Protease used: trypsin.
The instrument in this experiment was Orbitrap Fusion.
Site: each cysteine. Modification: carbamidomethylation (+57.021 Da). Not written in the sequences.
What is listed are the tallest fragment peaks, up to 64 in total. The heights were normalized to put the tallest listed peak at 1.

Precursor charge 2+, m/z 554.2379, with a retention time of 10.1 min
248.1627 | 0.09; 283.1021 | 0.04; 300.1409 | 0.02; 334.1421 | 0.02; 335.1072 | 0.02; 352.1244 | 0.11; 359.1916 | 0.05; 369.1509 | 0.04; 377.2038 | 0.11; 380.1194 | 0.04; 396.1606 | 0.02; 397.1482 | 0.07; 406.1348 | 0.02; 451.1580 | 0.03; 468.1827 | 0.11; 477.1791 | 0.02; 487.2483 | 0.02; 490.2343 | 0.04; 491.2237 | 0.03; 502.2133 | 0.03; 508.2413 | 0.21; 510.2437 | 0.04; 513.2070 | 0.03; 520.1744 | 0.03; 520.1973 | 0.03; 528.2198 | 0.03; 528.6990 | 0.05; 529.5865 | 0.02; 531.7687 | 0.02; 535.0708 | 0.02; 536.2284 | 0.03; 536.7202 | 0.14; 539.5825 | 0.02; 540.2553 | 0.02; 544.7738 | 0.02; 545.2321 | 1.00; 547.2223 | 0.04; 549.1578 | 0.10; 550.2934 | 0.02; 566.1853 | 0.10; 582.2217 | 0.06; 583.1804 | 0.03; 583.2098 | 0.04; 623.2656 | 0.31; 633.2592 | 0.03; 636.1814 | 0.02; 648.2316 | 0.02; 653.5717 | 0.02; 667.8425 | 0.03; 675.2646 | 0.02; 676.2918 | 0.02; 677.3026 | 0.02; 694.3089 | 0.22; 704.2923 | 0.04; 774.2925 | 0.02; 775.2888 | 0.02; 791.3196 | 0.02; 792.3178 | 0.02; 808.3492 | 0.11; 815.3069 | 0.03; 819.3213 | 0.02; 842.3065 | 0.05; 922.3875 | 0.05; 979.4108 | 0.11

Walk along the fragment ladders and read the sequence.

Precursor m/z 554.2379, charge 2+, neutral mass 1106.461 Da.

From a start of water plus a proton (19.018), the y ions read from the C-terminal end:
y2 248.1627: +229.1449 = possibly K + T
y3 377.2038: +129.0411 = E
y4 508.2413: +131.0375 = M
y5 623.2656: +115.0243 = D
y6 694.3089: +71.0433 = A
y7 808.3492: +114.0403 = N
y8 922.3875: +114.0383 = N
y9 979.4108: +57.0233 = G
Step from the final y ion to the whole peptide (MH+): 128.06 = Q

From these steps alone: QGNNADME<gap 229.1449>.

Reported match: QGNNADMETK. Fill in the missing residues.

229.1449: TK, 229.143 by calculation
Its calculated mass is 1106.466 Da, and the precursor gives 1106.461.

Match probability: 0.99
Peak labels: {"248.1627": "y2", "283.1021": "b3-NH3", "359.1916": "y3-H2O", "377.2038": "y3", "396.1606": "b4-H2O", "397.1482": "b4-NH3", "468.1827": "b5-NH3", "490.2343": "y4-H2O", "491.2237": "y4-NH3", "508.2413": "y4", "545.2321": "p-H2O^2+", "582.2217": "b6-H2O", "583.2098": "b6-NH3", "623.2656": "y5", "676.2918": "y6-H2O", "694.3089": "y6", "791.3196": "y7-NH3", "808.3492": "y7", "842.3065": "b8-H2O", "922.3875": "y8", "979.4108": "y9"}